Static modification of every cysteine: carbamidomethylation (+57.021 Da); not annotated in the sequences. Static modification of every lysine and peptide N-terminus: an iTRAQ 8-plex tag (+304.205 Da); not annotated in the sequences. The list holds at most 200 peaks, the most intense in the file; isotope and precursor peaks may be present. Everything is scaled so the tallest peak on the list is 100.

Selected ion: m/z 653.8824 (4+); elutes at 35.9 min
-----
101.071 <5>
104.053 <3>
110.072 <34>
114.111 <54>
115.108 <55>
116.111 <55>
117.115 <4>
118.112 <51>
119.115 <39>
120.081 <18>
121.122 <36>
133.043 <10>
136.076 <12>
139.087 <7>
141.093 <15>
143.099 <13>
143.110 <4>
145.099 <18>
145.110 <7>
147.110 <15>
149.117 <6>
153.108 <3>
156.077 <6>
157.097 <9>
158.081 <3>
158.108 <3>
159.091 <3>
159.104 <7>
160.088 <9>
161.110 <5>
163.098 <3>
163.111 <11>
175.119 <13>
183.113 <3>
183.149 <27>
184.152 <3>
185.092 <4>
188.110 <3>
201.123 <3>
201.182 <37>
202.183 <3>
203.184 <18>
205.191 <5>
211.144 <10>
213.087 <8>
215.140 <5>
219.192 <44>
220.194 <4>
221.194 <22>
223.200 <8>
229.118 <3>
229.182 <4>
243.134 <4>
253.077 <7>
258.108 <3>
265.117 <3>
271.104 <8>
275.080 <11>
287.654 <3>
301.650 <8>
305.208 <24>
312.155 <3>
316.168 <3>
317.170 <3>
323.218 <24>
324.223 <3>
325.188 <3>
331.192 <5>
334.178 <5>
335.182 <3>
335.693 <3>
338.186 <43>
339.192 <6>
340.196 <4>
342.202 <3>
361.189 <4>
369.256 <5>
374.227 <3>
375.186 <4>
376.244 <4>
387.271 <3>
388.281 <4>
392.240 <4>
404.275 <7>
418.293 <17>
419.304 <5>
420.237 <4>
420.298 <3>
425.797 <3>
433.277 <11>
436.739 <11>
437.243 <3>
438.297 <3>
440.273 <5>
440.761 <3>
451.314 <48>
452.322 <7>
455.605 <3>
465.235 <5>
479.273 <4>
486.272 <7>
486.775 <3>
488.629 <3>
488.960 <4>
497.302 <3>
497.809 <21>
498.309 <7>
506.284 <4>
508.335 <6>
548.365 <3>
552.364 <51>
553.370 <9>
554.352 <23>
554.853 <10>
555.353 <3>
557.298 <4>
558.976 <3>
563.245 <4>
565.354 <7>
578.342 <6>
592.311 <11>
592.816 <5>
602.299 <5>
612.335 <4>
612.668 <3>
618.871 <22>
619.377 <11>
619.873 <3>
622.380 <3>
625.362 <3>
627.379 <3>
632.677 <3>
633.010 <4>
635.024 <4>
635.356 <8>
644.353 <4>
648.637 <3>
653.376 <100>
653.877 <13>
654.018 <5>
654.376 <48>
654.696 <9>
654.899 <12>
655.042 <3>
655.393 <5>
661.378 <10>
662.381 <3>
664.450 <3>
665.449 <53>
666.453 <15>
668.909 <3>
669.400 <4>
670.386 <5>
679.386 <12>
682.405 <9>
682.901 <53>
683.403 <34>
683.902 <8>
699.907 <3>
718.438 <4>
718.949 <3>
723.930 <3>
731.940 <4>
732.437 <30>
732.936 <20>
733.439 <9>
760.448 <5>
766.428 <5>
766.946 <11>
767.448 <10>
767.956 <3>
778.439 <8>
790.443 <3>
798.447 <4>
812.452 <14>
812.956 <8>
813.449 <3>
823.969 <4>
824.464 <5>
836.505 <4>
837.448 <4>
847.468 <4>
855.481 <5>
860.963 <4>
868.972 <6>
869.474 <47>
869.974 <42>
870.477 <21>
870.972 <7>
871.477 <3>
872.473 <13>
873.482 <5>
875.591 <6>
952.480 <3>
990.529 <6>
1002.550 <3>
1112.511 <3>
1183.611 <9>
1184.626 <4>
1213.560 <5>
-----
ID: QKEIEQVCNPIITK [0.99]
Modified residues: only the fixed ones
Chemical formula: C94[13C]21H198N29[15N]3O33S
Theoretical neutral mass: 2611.5135 Da
Matched intensity: 42%
Bond coverage: 10 of 13
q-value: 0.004
Measured neutral mass: 2611.500 Da
Order taken from the database: Q1-E3, P10-I11
What each peak is: Q immonium at 101.071, reporter ion at 114.111, reporter ion at 115.108, reporter ion at 116.111, reporter ion at 117.115, reporter ion at 118.112, reporter ion at 119.115, reporter ion at 121.122, C(cam) immonium at 133.043, internal NPI at 325.188, y5^2+ at 438.297, y1 at 451.314, y1 M+1 at 452.322, b3^2+ at 497.809, b3^2+ M+1 at 498.309, y2 at 552.364, y2 M+1 at 553.370, b4^2+ at 554.352, b4^2+ M+1 at 554.853, b4^2+ M+2 at 555.353, b5^2+ at 618.871, b5^2+ M+1 at 619.377, b5^2+ M+2 at 619.873, y3 at 665.449, y3 M+1 at 666.453, b6^2+ at 682.901, b6^2+ M+1 at 683.403, b6^2+ M+2 at 683.902, b7-NH3^2+ at 723.930, b7^2+ at 732.437, b7^2+ M+1 at 732.936, b7^2+ M+2 at 733.439, b8^2+ at 812.452, b8^2+ M+1 at 812.956, b9-NH3^2+ at 860.963, b9^2+ at 869.474, b9^2+ M+1 at 869.974, b9^2+ M+2 at 870.477, b9^2+ M+3 at 870.972, y5 at 875.591

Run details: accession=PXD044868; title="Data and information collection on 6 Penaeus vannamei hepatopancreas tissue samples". The sample under study is from Penaeus vannamei. Sample details: material: hepatopancreas; treatment: white spot syndrome virus infection; time: 12 h post infection. Proteolysis was carried out with trypsin. Measured on Q Exactive HF.